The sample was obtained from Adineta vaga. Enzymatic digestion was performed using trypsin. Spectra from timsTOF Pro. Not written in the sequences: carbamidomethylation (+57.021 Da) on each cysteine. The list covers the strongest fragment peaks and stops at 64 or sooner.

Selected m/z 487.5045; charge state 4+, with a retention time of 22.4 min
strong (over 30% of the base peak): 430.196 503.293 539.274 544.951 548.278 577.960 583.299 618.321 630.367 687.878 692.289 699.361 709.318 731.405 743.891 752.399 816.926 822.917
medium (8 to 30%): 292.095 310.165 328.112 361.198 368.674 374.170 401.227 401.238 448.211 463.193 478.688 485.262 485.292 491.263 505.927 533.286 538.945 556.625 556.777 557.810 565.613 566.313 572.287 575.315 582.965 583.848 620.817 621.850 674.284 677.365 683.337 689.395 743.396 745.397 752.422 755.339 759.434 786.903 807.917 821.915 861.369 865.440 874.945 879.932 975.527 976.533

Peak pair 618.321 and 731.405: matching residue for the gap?
Subtraction gives 113.084, which matches the residue mass of leucine or isoleucine (L/I) (113.084).

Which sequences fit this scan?
SLNEEDKRPFIDEAKR
Confidence: 99%
Next best: none close

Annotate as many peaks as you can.
752.40 → y12++
503.29 → y4+
618.32 → y5+
630.37 → y10++
687.88 → y11++
816.93 → y13++
743.89 → y12-NH3++
544.95 → y13+++
731.41 → y6+
976.53 → y8+ M+1
975.53 → y8+
557.81 → y9-NH3++
582.97 → y14+++
566.31 → y9++
743.40 → y12-H2O++
621.85 → y10-NH3++
807.92 → y13-H2O++

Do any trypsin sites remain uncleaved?
Missed cleavages: 2; C-terminal to K7 and K15.

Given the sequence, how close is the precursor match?
Calculated m/z 487.5037 implies an error of +1.6 ppm.

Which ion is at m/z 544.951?
That's y13+++ at m/z 544.951, in other words the last 13 residues (EEDKRPFIDEAKR), charge 3+.

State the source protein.
HMG box domain-containing protein (EDS130_LOCUS8725, A0A813Y7V2, Adineta ricciae), residues 236 to 251 (shared; other genes: 5).